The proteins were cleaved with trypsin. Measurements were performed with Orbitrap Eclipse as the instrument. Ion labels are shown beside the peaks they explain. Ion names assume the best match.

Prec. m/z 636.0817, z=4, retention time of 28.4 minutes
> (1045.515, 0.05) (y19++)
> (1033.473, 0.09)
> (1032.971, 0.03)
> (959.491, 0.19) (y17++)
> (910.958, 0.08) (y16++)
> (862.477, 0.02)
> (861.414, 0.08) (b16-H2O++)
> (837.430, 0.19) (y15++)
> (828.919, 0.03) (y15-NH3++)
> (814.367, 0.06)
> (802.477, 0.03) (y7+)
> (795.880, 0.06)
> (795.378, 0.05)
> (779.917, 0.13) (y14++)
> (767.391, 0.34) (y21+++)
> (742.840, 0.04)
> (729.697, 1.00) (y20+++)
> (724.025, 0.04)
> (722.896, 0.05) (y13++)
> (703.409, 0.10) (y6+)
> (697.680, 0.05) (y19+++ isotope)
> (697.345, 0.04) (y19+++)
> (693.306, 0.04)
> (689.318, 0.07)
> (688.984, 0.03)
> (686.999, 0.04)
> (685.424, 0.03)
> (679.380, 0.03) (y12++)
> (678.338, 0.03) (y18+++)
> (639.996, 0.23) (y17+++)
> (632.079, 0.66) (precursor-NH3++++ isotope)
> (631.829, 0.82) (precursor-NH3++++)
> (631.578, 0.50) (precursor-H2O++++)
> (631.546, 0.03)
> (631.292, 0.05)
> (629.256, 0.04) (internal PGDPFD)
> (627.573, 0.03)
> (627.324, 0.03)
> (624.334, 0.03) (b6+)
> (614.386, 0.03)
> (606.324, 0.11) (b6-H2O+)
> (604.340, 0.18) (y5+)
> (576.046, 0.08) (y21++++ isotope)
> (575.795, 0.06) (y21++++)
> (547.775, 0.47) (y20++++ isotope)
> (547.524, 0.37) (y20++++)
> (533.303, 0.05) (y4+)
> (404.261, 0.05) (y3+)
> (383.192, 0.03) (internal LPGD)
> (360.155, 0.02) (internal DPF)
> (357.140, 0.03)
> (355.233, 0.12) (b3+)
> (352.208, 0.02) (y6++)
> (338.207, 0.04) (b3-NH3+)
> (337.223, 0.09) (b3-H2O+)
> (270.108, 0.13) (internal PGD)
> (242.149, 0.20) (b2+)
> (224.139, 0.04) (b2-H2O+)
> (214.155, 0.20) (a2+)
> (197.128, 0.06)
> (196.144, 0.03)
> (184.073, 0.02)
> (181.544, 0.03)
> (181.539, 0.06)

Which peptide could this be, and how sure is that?
QILPGDPFDNSSRPSQVVAETRK
How sure: secure, 99%